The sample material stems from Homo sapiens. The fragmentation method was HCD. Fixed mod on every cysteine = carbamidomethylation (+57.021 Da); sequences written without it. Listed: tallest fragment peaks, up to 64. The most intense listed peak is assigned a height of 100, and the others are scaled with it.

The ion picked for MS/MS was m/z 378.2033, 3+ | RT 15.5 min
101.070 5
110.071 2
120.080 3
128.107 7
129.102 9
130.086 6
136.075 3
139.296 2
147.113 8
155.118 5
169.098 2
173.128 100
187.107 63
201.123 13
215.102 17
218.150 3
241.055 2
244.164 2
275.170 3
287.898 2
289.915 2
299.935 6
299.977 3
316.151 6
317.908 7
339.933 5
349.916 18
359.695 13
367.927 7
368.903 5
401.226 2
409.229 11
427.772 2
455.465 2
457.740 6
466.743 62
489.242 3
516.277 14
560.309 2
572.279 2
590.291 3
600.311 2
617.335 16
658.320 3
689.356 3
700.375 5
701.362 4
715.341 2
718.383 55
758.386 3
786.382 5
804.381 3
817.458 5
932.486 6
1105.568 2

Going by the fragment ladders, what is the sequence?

The neutral mass calculated from the precursor m/z 378.2033 and charge 3+ is 1131.588 Da.

y ladder (C-terminus first), start = water + proton (19.018):
y1 147.113: +128.095 = K
y2 218.150: +71.037 = A
y3 275.170: +57.020 = G
y5 560.309: +285.139 = maybe E + R, or V + W; order not shown
y6 617.335: +57.026 = G
y7 718.383: +101.048 = T
y8 817.458: +99.075 = V
y9 932.486: +115.028 = D
From the final y ion to the full peptide (MH+): 200.11 = maybe L/I + S, or T + V; order not shown

b ions read from the N-terminal end; the starting point is a proton (1.007):
b2 201.123: +200.116 = maybe L/I + S, or T + V; order not shown
b3 316.151: +115.028 = D

Putting the steps together: [gap 200.116]DVTG[gap 285.139]GAK. This is not a full sequence.

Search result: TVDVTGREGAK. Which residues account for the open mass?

200.116 Da is TV, whose residues add up to 200.116.
285.139 Da is RE, whose residues add up to 285.144.
Calculated mass 1131.588 Da; observed 1131.588 Da.

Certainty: 99%
Peak labels: {"147.11": "y1", "218.15": "y2", "275.17": "y3", "560.31": "y5", "617.34": "y6", "718.38": "y7", "359.70": "y7++", "817.46": "y8", "409.23": "y8++", "932.49": "y9", "466.74": "y9++", "201.12": "b2", "316.15": "b3", "129.10": "y1-H2O", "130.09": "y1-NH3", "600.31": "y6-NH3", "700.38": "y7-H2O", "701.36": "y7-NH3", "457.74": "y9-H2O++", "173.13": "a2", "187.11": "int VD-CO", "215.10": "int VD"}